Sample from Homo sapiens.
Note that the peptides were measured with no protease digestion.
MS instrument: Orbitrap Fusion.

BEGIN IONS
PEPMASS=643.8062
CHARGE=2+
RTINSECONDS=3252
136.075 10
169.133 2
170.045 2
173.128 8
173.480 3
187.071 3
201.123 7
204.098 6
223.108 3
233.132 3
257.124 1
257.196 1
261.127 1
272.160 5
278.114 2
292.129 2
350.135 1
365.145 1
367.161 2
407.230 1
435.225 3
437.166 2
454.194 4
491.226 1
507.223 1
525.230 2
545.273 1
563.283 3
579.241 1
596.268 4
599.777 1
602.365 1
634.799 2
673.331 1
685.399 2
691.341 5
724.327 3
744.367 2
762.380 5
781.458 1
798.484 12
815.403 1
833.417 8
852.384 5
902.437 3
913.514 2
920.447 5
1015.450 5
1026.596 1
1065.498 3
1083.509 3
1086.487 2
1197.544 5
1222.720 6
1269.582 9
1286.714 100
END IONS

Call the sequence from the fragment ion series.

The precursor has m/z 643.8062 and charge 2+, which gives a neutral mass of 1285.598 Da.

y ions, from the C-terminus, starting at water plus a proton (19.018):
y2 204.098: +185.080 = perhaps A + N, or G + Q (order unknown)
y3 367.161: +163.063 = Y
y4 454.194: +87.033 = S
y5 525.230: +71.036 = A
y6 596.268: +71.038 = A
y7 724.327: +128.059 = Q
y ion 852.384: +128.057 = perhaps Q, or A + G (order unknown)
y ion 1015.450: +163.066 = Y
y ion 1086.487: +71.037 = A
From the last y ion up to MH+: 200.12 = perhaps L/I + S, or T + V (order unknown)

Series: b; read from: N-terminus; start: a proton (1.007):
b2 201.123: +200.116 = perhaps L/I + S, or T + V (order unknown)
b3 272.160: +71.037 = A
b4 435.225: +163.065 = Y
b ion 563.283: +128.058 = perhaps Q, or A + G (order unknown)
b ion 691.341: +128.058 = Q
b ion 762.380: +71.039 = A
b ion 833.417: +71.037 = A
b ion 920.447: +87.030 = S
b ion 1083.509: +163.062 = Y
b ion 1197.544: +114.035 = N
What remains between the final b ion and the whole peptide (MH+, less water)? 71.05 = A

Result: [200.116]AY[128.058]QAASYNA, incomplete where a mass is shown.

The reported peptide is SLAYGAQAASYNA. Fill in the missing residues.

200.116 Da is SL, whose residues add up to 200.116.
128.058 Da is GA, whose residues add up to 128.059.
Calculated mass 1285.594 Da; observed 1285.598 Da.

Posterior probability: 99%
Identified fragments: 136.075 immonium Y | 173.128 a(2) | 187.071 y(2)-NH3 | 201.123 b(2) | 204.098 y(2) | 257.124 internal GAQ | 272.160 b(3) | 278.114 internal YN | 292.129 internal AYG | 350.135 y(3)-NH3 | 365.145 internal SYN | 367.161 y(3) | 407.230 a(4) | 435.225 b(4) | 437.166 y(4)-NH3 | 454.194 y(4) | 507.223 y(5)-H2O | 525.230 y(5) | 545.273 b(6)-H2O | 563.283 b(6) | 579.241 y(6)-NH3 | 596.268 y(6) | 634.799 precursor-H2O(2+) | 673.331 b(7)-H2O | 691.341 b(7) | 724.327 y(7) | 744.367 b(8)-H2O | 762.380 b(8) | 815.403 b(9)-H2O | 833.417 b(9) | 852.384 y(9) | 902.437 b(10)-H2O | 920.447 b(10) | 1015.450 y(10) | 1065.498 b(11)-H2O | 1083.509 b(11) | 1086.487 y(11) | 1197.544 b(12)